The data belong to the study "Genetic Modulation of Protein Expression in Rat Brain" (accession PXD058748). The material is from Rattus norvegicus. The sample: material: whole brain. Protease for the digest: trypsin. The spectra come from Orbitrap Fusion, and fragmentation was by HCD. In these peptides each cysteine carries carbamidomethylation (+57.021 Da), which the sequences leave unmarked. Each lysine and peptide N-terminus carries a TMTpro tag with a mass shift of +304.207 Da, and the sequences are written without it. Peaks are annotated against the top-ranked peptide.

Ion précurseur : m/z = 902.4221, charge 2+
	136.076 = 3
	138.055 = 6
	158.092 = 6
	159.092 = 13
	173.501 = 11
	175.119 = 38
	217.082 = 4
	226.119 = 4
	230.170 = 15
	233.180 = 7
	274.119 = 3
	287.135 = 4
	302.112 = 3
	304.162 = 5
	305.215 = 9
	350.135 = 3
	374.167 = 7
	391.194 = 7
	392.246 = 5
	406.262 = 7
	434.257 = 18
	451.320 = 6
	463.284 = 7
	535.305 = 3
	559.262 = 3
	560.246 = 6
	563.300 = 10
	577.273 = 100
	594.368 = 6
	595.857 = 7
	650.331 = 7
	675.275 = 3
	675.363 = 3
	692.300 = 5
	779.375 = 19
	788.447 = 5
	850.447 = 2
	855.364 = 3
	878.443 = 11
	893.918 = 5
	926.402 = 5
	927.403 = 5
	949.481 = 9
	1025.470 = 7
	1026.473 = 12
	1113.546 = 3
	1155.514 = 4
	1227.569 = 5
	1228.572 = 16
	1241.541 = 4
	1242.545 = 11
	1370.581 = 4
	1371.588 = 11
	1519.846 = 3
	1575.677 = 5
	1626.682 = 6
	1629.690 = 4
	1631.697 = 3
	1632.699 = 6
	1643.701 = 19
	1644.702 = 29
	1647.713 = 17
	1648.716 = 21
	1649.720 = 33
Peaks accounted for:
y1 +R 175.119
y2 +E 304.162
y3 +S 391.194
y4 +W 577.273
y5 +D 692.300
y6 +Y 855.364
y7 +A 926.402
y8 +V 1025.470
y10 +SE 1241.541
y11 +E 1370.581
b1 +E 434.257
b2 +E 563.300
b3 +S 650.331
b4 +E 779.375
b5 +V 878.443
b6 +A 949.481
b8 +YD 1227.569
y1-NH3 158.092
y2-NH3 287.135
y3-NH3 374.167
y4-H2O 559.262
y4-NH3 560.246
y5-NH3 675.275
a1 406.262
a2 535.305
a5 850.447
internal-ES 217.082
internal-WS 274.119
internal-DW 302.112
internal-AYD 350.135
imm Y 136.076
imm W 159.092
cleaved tag 305.215
y7 iso1 927.403
Possible sequences:
#1 EESEVAYDWSER	0.99
Modified residues: only the fixed ones
Formula: C72[13C]7H115N17[15N]2O29
Monoisotopic mass: 1802.8284 Da
Error: +0.7 ppm
Intensity explained: 54%
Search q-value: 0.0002
Protein match: Dystonin (Dst, A0A8I5ZQD4)
Organism: Rattus norvegicus
Order taken from the database: none